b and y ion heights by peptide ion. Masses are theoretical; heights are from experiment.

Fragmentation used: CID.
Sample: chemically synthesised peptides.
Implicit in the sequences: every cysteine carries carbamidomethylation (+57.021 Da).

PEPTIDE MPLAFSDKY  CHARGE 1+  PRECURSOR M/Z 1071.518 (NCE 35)
peak 310.176 / 1 (y(2))
peak 342.185 / 6 (b(3))
peak 413.222 / 10 (b(4))
peak 425.203 / 2 (y(3))
peak 512.235 / 10 (y(4))
peak 560.290 / 23 (b(5))
peak 647.322 / 8 (b(6))
peak 659.304 / 19 (y(5))
peak 730.341 / 32 (y(6))
peak 762.349 / 72 (b(7))
peak 843.425 / 12 (y(7))
peak 890.444 / 100 (b(8))
peak 940.477 / 10 (y(8))

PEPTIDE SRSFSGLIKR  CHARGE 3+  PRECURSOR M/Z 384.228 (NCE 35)
peak 152.111 / 1 (y(2)^2+)
peak 166.090 / 1 (b(3)^2+)
peak 175.119 / 22 (y(1))
peak 208.653 / 25 (y(3)^2+)
peak 244.140 / 7 (b(2))
peak 265.195 / 14 (y(4)^2+)
peak 283.140 / 3 (b(5)^2+)
peak 293.705 / 23 (y(5)^2+)
peak 303.214 / 68 (y(2))
peak 311.651 / 5 (b(6)^2+)
peak 331.172 / 3 (b(3))
peak 337.221 / 11 (y(6)^2+)
peak 368.193 / 8 (b(7)^2+)
peak 410.756 / 2 (y(7)^2+)
peak 416.298 / 100 (y(3))
peak 424.735 / 1 (b(8)^2+)
peak 454.272 / 16 (y(8)^2+)
peak 478.241 / 13 (b(4))
peak 488.782 / 1 (b(9)^2+)
peak 529.382 / 13 (y(4))
peak 532.322 / 1 (y(9)^2+)
peak 565.273 / 11 (b(5))
peak 586.404 / 18 (y(5))
peak 622.294 / 56 (b(6))
peak 673.436 / 4 (y(6))
peak 735.378 / 27 (b(7))
peak 820.504 / 1 (y(7))
peak 848.462 / 4 (b(8))
peak 976.557 / 1 (b(9))

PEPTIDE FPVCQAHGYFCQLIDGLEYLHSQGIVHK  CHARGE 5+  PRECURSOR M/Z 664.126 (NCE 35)
peak 227.806 / 1 (y(6)^3+)
peak 245.128 / 1 (b(2))
peak 277.176 / 1 (y(5)^2+)
peak 284.172 / 1 (y(2))
peak 302.503 / 1 (y(8)^3+)
peak 340.198 / 1 (y(9)^3+)
peak 341.206 / 1 (y(6)^2+)
peak 344.197 / 1 (b(3))
peak 383.240 / 1 (y(3))
peak 420.695 / 1 (b(7)^2+)
peak 453.251 / 1 (y(8)^2+)
peak 475.261 / 1 (y(12)^3+)
peak 494.268 / 1 (y(13)^3+)
peak 496.324 / 1 (y(4))
peak 504.228 / 1 (b(4))
peak 509.793 / 1 (y(9)^2+)
peak 530.737 / 1 (b(9)^2+)
peak 532.611 / 7 (y(14)^3+)
peak 553.346 / 1 (y(5))
peak 570.305 / 8 (y(15)^3+)
peak 591.325 / 5 (y(10)^2+)
peak 604.271 / 4 (b(10)^2+)
peak 608.000 / 4 (y(16)^3+)
peak 632.286 / 2 (b(5))
peak 650.686 / 3 (y(17)^3+)
peak 655.846 / 13 (y(11)^2+)
peak 681.404 / 1 (y(6))
peak 684.287 / 5 (b(11)^2+)
peak 703.323 / 2 (b(6))
peak 704.030 / 1 (y(18)^3+)
peak 712.388 / 5 (y(12)^2+)
peak 740.899 / 21 (y(13)^2+)
peak 748.316 / 47 (b(12)^2+)
peak 753.053 / 1 (y(19)^3+)
peak 768.436 / 1 (y(7))
peak 798.412 / 100 (y(14)^2+)
peak 804.858 / 55 (b(13)^2+)
peak 826.414 / 1 (y(21)^3+)
peak 840.382 / 1 (b(7))
peak 850.396 / 1 (b(21)^3+)
peak 854.954 / 38 (y(15)^2+)
peak 861.400 / 5 (b(14)^2+)
peak 895.780 / 1 (y(23)^3+)
peak 897.404 / 1 (b(8))
peak 905.495 / 1 (y(8))
peak 911.497 / 5 (y(16)^2+)
peak 938.466 / 1 (y(24)^3+)
peak 947.424 / 5 (b(16)^2+)
peak 975.526 / 1 (y(17)^2+)
peak 978.795 / 1 (b(25)^3+)
peak 991.809 / 1 (y(25)^3+)
peak 1003.966 / 1 (b(17)^2+)
peak 1011.818 / 1 (b(26)^3+)
peak 1018.579 / 1 (y(9))
peak 1055.541 / 1 (y(18)^2+)
peak 1057.504 / 1 (b(27)^3+)
peak 1060.467 / 1 (b(9))
peak 1068.488 / 1 (b(18)^2+)
peak 1181.643 / 1 (y(10))
peak 1206.561 / 1 (b(20)^2+)
peak 1207.535 / 1 (b(10))
peak 1210.607 / 1 (y(20)^2+)
peak 1239.118 / 1 (y(21)^2+)
peak 1318.607 / 1 (b(22)^2+)
peak 1343.166 / 1 (y(23)^2+)
peak 1367.566 / 1 (b(11))
peak 1480.791 / 1 (y(13))
peak 1495.625 / 1 (b(12))

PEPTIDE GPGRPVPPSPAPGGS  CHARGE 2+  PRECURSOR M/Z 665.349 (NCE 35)
peak 212.103 / 2 (b(3))
peak 220.093 / 1 (y(3))
peak 317.146 / 51 (y(4))
peak 331.193 / 1 (b(7)^2+)
peak 368.204 / 5 (b(4))
peak 379.719 / 1 (b(8)^2+)
peak 388.183 / 2 (y(5))
peak 423.235 / 1 (b(9)^2+)
peak 465.257 / 1 (b(5))
peak 471.761 / 1 (b(10)^2+)
peak 485.235 / 18 (y(6))
peak 507.280 / 6 (b(11)^2+)
peak 555.806 / 7 (b(12)^2+)
peak 559.801 / 1 (y(12)^2+)
peak 564.325 / 92 (b(6))
peak 572.267 / 2 (y(7))
peak 584.317 / 10 (b(13)^2+)
peak 588.312 / 2 (y(13)^2+)
peak 612.828 / 27 (b(14)^2+)
peak 636.838 / 19 (y(14)^2+)
peak 661.378 / 1 (b(7))
peak 669.320 / 1 (y(8))
peak 758.431 / 2 (b(8))
peak 766.373 / 100 (y(9))
peak 845.463 / 32 (b(9))
peak 865.441 / 1 (y(10))
peak 942.516 / 1 (b(10))
peak 962.494 / 6 (y(11))
peak 1013.553 / 87 (b(11))
peak 1110.605 / 1 (b(12))
peak 1118.595 / 1 (y(12))
peak 1167.627 / 1 (b(13))
peak 1175.617 / 1 (y(13))
peak 1272.670 / 1 (y(14))

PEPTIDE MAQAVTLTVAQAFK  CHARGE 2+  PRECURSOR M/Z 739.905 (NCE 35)
peak 294.181 / 5 (y(2))
peak 331.143 / 12 (b(3))
peak 365.218 / 16 (y(3))
peak 402.181 / 16 (b(4))
peak 439.261 / 2 (y(8)^2+)
peak 493.277 / 47 (y(4))
peak 501.249 / 37 (b(5))
peak 539.319 / 6 (y(10)^2+)
peak 564.314 / 55 (y(5))
peak 602.297 / 21 (b(6))
peak 638.867 / 14 (y(12)^2+)
peak 663.382 / 24 (y(6))
peak 674.385 / 12 (y(13)^2+)
peak 715.381 / 22 (b(7))
peak 764.430 / 55 (y(7))
peak 816.428 / 16 (b(8))
peak 877.514 / 27 (y(8))
peak 915.497 / 12 (b(9))
peak 978.562 / 100 (y(9))
peak 986.534 / 36 (b(10))
peak 1077.630 / 27 (y(10))
peak 1114.593 / 13 (b(11))
peak 1148.667 / 21 (y(11))
peak 1185.630 / 15 (b(12))
peak 1276.726 / 2 (y(12))
peak 1332.698 / 23 (b(13))
peak 1347.763 / 1 (y(13))

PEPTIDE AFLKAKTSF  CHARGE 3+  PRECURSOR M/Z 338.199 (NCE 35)
peak 166.086 / 20 (y(1))
peak 219.113 / 19 (b(2))
peak 230.650 / 2 (b(4)^2+)
peak 253.118 / 1 (y(2))
peak 266.168 / 1 (b(5)^2+)
peak 277.153 / 4 (y(5)^2+)
peak 330.216 / 29 (b(6)^2+)
peak 332.197 / 21 (b(3))
peak 341.200 / 1 (y(6)^2+)
peak 354.166 / 1 (y(3))
peak 397.742 / 100 (y(7)^2+)
peak 424.255 / 15 (b(8)^2+)
peak 460.292 / 1 (b(4))
peak 471.276 / 38 (y(8)^2+)
peak 482.261 / 1 (y(4))
peak 531.329 / 1 (b(5))
peak 553.298 / 4 (y(5))
peak 659.424 / 1 (b(6))
peak 681.393 / 1 (y(6))

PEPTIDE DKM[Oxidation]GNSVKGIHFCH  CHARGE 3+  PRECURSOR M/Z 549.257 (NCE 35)
peak 156.077 / 15 (y(1))
peak 196.086 / 1 (b(3)^2+)
peak 232.092 / 1 (y(3)^2+)
peak 244.129 / 23 (b(2))
peak 300.621 / 19 (y(4)^2+)
peak 316.107 / 18 (y(2))
peak 325.134 / 5 (b(6)^2+)
peak 357.163 / 7 (y(5)^2+)
peak 385.674 / 33 (y(6)^2+)
peak 391.165 / 9 (b(3))
peak 438.716 / 10 (b(8)^2+)
peak 448.186 / 15 (b(4))
peak 449.721 / 22 (y(7)^2+)
peak 463.176 / 39 (y(3))
peak 467.227 / 15 (b(9)^2+)
peak 499.255 / 32 (y(8)^2+)
peak 562.229 / 10 (b(5))
peak 592.298 / 37 (b(11)^2+)
peak 599.793 / 9 (y(10)^2+)
peak 600.235 / 52 (y(4))
peak 628.304 / 59 (y(11)^2+)
peak 649.261 / 17 (b(6))
peak 665.832 / 27 (b(12)^2+)
peak 701.821 / 100 (y(12)^2+)
peak 713.319 / 31 (y(5))
peak 745.848 / 54 (b(13)^2+)
peak 748.329 / 20 (b(7))
peak 770.340 / 54 (y(6))
peak 876.424 / 10 (b(8))
peak 898.435 / 20 (y(7))
peak 933.446 / 2 (b(9))
peak 997.504 / 2 (y(8))
peak 1046.530 / 2 (b(10))
peak 1084.536 / 2 (y(9))
peak 1183.589 / 3 (b(11))
peak 1198.579 / 1 (y(10))
peak 1255.600 / 1 (y(11))
peak 1330.657 / 1 (b(12))

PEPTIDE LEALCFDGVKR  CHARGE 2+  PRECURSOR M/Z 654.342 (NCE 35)
peak 243.134 / 21 (b(2))
peak 303.214 / 8 (y(2))
peak 314.171 / 35 (b(3))
peak 361.203 / 2 (y(6)^2+)
peak 402.282 / 4 (y(3))
peak 427.255 / 10 (b(4))
peak 441.219 / 16 (y(7)^2+)
peak 459.304 / 54 (y(4))
peak 497.761 / 16 (y(8)^2+)
peak 533.279 / 100 (y(9)^2+)
peak 567.287 / 5 (b(10)^2+)
peak 574.331 / 19 (y(5))
peak 587.286 / 14 (b(5))
peak 597.800 / 19 (y(10)^2+)
peak 721.399 / 35 (y(6))
peak 734.354 / 3 (b(6))
peak 849.381 / 19 (b(7))
peak 881.430 / 92 (y(7))
peak 906.403 / 1 (b(8))
peak 994.514 / 23 (y(8))
peak 1005.471 / 11 (b(9))
peak 1065.551 / 26 (y(9))
peak 1133.566 / 15 (b(10))
peak 1194.594 / 1 (y(10))

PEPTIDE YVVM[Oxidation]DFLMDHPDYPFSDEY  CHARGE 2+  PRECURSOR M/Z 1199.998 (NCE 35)
peak 362.207 / 2 (b(3))
peak 509.243 / 3 (b(4))
peak 513.183 / 3 (y(4))
peak 624.270 / 9 (b(5))
peak 634.278 / 1 (b(10)^2+)
peak 660.251 / 1 (y(5))
peak 740.318 / 1 (b(12)^2+)
peak 757.304 / 61 (y(6))
peak 758.290 / 14 (y(12)^2+)
peak 771.338 / 6 (b(6))
peak 821.849 / 5 (b(13)^2+)
peak 870.376 / 2 (b(14)^2+)
peak 884.422 / 12 (b(7))
peak 888.367 / 2 (y(14)^2+)
peak 920.367 / 19 (y(7))
peak 943.910 / 2 (b(15)^2+)
peak 987.426 / 7 (b(16)^2+)
peak 1015.463 / 8 (b(8))
peak 1019.398 / 14 (y(16)^2+)
peak 1035.394 / 9 (y(8))
peak 1044.940 / 23 (b(17)^2+)
peak 1109.461 / 58 (b(18)^2+)
peak 1118.466 / 4 (y(18)^2+)
peak 1130.490 / 11 (b(9))
peak 1132.447 / 29 (y(9))
peak 1267.549 / 13 (b(10))
peak 1269.506 / 9 (y(10))
peak 1364.601 / 1 (b(11))
peak 1384.533 / 18 (y(11))
peak 1479.628 / 21 (b(12))
peak 1515.573 / 26 (y(12))
peak 1628.657 / 11 (y(13))
peak 1642.692 / 100 (b(13))
peak 1739.744 / 2 (b(14))
peak 1775.726 / 10 (y(14))
peak 1886.813 / 19 (b(15))
peak 1890.753 / 5 (y(15))
peak 1973.845 / 3 (b(16))

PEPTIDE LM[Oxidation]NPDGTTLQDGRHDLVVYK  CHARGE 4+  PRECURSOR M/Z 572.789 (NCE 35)
peak 205.126 / 1 (y(3)^2+)
peak 254.660 / 1 (y(4)^2+)
peak 261.127 / 21 (b(2))
peak 310.176 / 5 (y(2))
peak 311.202 / 5 (y(5)^2+)
peak 343.866 / 1 (y(8)^3+)
peak 362.873 / 4 (y(9)^3+)
peak 375.170 / 12 (b(3))
peak 409.245 / 2 (y(3))
peak 443.902 / 6 (y(11)^3+)
peak 472.222 / 3 (b(4))
peak 481.597 / 15 (y(12)^3+)
peak 508.313 / 5 (y(4))
peak 515.296 / 24 (y(8)^2+)
peak 518.244 / 4 (b(14)^3+)
peak 543.806 / 28 (y(9)^2+)
peak 556.586 / 21 (b(15)^3+)
peak 567.969 / 1 (y(15)^3+)
peak 587.249 / 3 (b(5))
peak 594.281 / 3 (b(16)^3+)
peak 601.320 / 27 (y(10)^2+)
peak 606.311 / 3 (y(16)^3+)
peak 621.397 / 6 (y(5))
peak 627.304 / 6 (b(17)^3+)
peak 638.662 / 30 (y(17)^3+)
peak 644.271 / 6 (b(6))
peak 660.327 / 6 (b(18)^3+)
peak 665.349 / 100 (y(11)^2+)
peak 676.676 / 50 (y(18)^3+)
peak 708.333 / 4 (b(13)^2+)
peak 714.681 / 6 (b(19)^3+)
peak 721.891 / 39 (y(12)^2+)
peak 725.688 / 24 (y(19)^3+)
peak 736.424 / 4 (y(6))
peak 745.319 / 7 (b(7))
peak 772.415 / 37 (y(13)^2+)
peak 776.862 / 1 (b(14)^2+)
peak 834.376 / 1 (b(15)^2+)
peak 846.366 / 5 (b(8))
peak 851.450 / 17 (y(15)^2+)
peak 873.483 / 1 (y(7))
peak 890.918 / 1 (b(16)^2+)
peak 908.963 / 5 (y(16)^2+)
peak 957.489 / 8 (y(17)^2+)
peak 959.450 / 2 (b(9))
peak 1014.511 / 1 (y(18)^2+)
peak 1029.584 / 1 (y(8))
peak 1086.605 / 1 (y(9))
peak 1087.509 / 1 (b(10))
peak 1088.029 / 1 (y(19)^2+)
peak 1202.536 / 1 (b(11))
peak 1329.691 / 1 (y(11))

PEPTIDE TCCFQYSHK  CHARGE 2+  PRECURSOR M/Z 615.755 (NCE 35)
peak 262.086 / 27 (b(2))
peak 267.637 / 3 (y(4)^2+)
peak 284.172 / 12 (y(2))
peak 371.204 / 20 (y(3))
peak 405.201 / 13 (y(6)^2+)
peak 422.116 / 23 (b(3))
peak 485.216 / 24 (y(7)^2+)
peak 534.267 / 56 (y(4))
peak 542.702 / 37 (b(8)^2+)
peak 565.231 / 57 (y(8)^2+)
peak 569.185 / 60 (b(4))
peak 662.326 / 29 (y(5))
peak 697.243 / 13 (b(5))
peak 809.394 / 56 (y(6))
peak 860.307 / 3 (b(6))
peak 947.339 / 4 (b(7))
peak 969.425 / 100 (y(7))
peak 1084.397 / 40 (b(8))
peak 1129.455 / 5 (y(8))